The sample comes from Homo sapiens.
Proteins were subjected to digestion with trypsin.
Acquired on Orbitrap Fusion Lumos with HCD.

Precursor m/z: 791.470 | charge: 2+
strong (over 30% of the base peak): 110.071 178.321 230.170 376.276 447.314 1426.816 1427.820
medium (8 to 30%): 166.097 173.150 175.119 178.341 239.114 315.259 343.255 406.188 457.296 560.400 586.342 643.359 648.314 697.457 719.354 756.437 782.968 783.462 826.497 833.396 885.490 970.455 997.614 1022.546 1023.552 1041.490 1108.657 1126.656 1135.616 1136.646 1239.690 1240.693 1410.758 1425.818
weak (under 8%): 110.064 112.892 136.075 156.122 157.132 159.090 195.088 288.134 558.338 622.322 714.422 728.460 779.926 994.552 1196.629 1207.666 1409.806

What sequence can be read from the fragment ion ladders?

With a charge of 2+, the precursor at m/z 791.470 amounts to 1580.925 Da as a neutral molecule.

y-ion series, C-terminus onward, starting at 19.018 (water plus a proton):
y1 376.276: +357.258 = K(+229.16)
y2 447.314: +71.038 = A
y3 560.400: +113.086 = L/I
y4 697.457: +137.057 = H
y5 826.497: +129.040 = E
y(n) 1239.690: +413.193 = a gap, left open
Taking the last y ion from MH+ leaves 342.24 = L/I with the terminal +229.16

b series | from N-terminus | start H+ (1.007):
b1 343.255: +342.248 = L/I with the terminal +229.16
b2 457.296: +114.041 = N
b3 586.342: +129.046 = E
b4 643.359: +57.017 = G
b5 756.437: +113.078 = L/I
b6 885.490: +129.053 = E
b7 1022.546: +137.056 = H
b8 1135.616: +113.070 = L/I
End of the b ladder to MH+ - H2O: 428.31 = perhaps A + K(+229.16) (order unknown)

The sequence assigned to this spectrum is (tmt)-INEGLEHLAK(tmt), and its computed mass is 1580.929 Da. The mass differences alone cannot distinguish L from I.

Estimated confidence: 0.99
Interpreted peaks:
| m/z | ion |
|---|---|
| 230.170 | whole tag |
| 110.071 | Imm-H |
| 447.314 | y2 |
| 376.276 | y1 |
| 315.259 | a1 |
| 885.490 | b6 |
| 697.457 | y4 |
| 343.255 | b1 |
| 1022.546 | b7 |
| 560.400 | y3 |
| 826.497 | y5 |
| 782.968 | precursor-NH3(2+) |
| 643.359 | b4 |
| 457.296 | b2 |
| 756.437 | b5 |
| 1135.616 | b8 |
| 1239.690 | y9 |
| 586.342 | b3 |
| 994.552 | a7 |
| 558.338 | a3 |